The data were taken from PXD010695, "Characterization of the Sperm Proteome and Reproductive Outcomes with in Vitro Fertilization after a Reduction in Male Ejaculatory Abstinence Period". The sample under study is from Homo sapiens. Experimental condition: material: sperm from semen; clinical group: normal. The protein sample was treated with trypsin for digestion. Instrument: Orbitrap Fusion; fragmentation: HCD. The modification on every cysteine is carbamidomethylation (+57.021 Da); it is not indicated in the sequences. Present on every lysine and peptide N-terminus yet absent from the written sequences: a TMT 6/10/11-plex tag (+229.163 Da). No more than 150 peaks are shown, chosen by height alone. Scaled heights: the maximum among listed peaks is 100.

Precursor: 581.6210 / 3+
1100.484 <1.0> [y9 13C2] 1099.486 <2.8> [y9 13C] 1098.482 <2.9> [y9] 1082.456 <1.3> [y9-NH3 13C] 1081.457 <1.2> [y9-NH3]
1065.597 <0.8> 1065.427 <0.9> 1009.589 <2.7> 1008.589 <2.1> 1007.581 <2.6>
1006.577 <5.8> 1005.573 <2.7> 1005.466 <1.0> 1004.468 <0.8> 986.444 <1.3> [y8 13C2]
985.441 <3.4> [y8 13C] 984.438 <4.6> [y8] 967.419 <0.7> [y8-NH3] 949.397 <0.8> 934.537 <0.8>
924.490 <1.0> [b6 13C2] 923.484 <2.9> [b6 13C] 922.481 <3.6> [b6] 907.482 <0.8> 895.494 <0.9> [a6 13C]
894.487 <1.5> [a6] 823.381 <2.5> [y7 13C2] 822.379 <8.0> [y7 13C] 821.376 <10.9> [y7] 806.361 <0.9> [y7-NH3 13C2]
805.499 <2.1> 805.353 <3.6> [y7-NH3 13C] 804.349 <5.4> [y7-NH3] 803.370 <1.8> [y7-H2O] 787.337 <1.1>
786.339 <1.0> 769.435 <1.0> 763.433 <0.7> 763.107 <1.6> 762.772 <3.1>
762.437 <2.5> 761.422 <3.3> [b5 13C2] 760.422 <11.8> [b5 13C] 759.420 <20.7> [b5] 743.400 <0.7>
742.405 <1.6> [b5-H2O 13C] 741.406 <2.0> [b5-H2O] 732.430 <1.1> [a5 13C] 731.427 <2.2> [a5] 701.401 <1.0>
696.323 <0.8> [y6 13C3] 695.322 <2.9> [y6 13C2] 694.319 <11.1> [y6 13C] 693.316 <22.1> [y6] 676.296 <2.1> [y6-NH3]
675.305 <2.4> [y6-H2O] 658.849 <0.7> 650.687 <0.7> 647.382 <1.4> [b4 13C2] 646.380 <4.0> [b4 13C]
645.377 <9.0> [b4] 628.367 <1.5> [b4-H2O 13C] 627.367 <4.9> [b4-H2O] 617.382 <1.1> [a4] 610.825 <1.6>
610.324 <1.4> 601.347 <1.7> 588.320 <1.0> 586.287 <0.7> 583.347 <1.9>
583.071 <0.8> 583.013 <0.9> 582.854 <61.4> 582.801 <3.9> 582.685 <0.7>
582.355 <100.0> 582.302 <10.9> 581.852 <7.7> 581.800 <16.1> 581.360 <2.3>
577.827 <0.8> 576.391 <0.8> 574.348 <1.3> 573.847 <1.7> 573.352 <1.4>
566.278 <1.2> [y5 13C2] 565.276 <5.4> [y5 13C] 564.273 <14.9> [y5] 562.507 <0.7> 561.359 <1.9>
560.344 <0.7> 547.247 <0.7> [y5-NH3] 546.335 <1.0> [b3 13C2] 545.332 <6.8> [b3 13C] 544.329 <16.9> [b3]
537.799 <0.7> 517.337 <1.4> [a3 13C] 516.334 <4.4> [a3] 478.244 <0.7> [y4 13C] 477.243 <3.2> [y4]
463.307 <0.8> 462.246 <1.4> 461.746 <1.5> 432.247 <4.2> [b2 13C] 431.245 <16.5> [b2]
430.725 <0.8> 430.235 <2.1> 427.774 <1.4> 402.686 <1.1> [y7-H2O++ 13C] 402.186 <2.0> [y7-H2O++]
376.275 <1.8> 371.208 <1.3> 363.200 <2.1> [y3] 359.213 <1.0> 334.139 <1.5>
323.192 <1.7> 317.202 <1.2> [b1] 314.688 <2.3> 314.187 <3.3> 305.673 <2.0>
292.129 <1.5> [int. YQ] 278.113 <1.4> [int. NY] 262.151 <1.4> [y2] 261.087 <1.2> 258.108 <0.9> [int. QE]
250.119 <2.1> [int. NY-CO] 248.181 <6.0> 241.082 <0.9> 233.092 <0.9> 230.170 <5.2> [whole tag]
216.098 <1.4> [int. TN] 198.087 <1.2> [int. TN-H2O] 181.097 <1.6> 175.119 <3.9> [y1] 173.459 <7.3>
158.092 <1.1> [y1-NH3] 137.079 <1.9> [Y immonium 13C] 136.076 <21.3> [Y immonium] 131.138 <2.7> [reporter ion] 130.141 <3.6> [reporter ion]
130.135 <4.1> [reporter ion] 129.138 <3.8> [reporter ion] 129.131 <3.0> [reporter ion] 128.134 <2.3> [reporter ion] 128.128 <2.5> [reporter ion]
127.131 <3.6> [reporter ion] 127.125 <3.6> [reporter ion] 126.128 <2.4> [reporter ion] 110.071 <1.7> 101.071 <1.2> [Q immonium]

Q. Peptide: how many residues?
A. A total of 13 residues.

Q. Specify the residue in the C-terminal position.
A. Arginine (R)

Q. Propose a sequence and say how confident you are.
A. SNLTNYQESNTSR
Match confidence: almost certain
Alternatives: none

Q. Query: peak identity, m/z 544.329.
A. Ion: b3. m/z: 544.329. Corresponds to the first 3 residues (SNL), charge 1+.

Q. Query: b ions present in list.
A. b1, b2, b3, b4, b5 and b6.

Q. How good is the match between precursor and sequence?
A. The theoretical value, m/z 581.6217, yields a relative error of -1.3 ppm.

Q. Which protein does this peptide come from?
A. Tektin-3 (TEKT3, Q9BXF9), residues 102 to 114.